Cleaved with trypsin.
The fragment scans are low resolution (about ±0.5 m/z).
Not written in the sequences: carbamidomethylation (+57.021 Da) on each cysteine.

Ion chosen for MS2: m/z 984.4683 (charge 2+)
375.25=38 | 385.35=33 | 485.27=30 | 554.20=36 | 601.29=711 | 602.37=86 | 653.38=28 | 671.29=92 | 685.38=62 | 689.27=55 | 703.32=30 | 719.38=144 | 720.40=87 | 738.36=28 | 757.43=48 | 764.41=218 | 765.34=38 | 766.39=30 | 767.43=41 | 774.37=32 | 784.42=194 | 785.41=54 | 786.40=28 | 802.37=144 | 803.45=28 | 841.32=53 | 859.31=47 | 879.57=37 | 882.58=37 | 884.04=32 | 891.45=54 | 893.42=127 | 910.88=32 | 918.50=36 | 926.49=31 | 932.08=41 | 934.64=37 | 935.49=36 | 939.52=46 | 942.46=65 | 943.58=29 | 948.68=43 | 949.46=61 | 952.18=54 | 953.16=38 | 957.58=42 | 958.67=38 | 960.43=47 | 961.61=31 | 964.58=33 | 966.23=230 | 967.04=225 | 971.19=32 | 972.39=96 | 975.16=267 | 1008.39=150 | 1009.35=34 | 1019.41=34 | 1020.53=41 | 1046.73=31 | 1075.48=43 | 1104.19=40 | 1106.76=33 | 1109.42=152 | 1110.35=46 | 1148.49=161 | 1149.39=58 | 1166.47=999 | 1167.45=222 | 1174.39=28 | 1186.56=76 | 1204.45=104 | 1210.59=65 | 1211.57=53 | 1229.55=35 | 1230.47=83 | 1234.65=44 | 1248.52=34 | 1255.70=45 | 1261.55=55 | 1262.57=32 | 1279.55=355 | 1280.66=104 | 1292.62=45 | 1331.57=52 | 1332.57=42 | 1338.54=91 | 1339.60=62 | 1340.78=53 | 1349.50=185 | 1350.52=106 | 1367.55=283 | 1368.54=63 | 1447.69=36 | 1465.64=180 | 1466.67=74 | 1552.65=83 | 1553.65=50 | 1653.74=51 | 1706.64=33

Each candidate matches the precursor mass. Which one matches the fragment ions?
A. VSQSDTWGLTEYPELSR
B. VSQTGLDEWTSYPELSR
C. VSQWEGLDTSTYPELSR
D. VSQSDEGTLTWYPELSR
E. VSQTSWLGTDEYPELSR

Answer: E (VSQTSWLGTDEYPELSR). b and y ions matched: 13 for A, 11 for B, 11 for C, 10 for D and 21 for E.

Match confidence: almost certain
Identified fragments:
- 375.25: y3
- 485.27: b5-H2O
- 601.29: y5
- 602.37: y5 isotope
- 671.29: b6-H2O
- 689.27: b6
- 764.41: y6
- 765.34: y6 isotope
- 774.37: a7
- 784.42: b7-H2O
- 802.37: b7
- 803.45: b7 isotope
- 841.32: b8-H2O
- 859.31: b8
- 891.45: y15++
- 893.42: y7
- 942.46: b9-H2O
- 943.58: b9-H2O isotope
- 960.43: b9
- 961.61: b9 isotope
- 1008.39: y8
- 1009.35: y8 isotope
- 1075.48: b10
- 1109.42: y9
- 1110.35: y9 isotope
- 1148.49: y10-H2O
- 1166.47: y10
- 1167.45: y10 isotope
- 1186.56: b11-H2O
- 1204.45: b11
- 1261.55: y11-H2O
- 1279.55: y11
- 1280.66: y11 isotope
- 1349.50: b12-H2O
- 1367.55: b12
- 1368.54: b12 isotope
- 1465.64: y12
- 1466.67: y12 isotope
- 1552.65: y13
- 1553.65: y13 isotope
- 1653.74: y14
- 1706.64: b15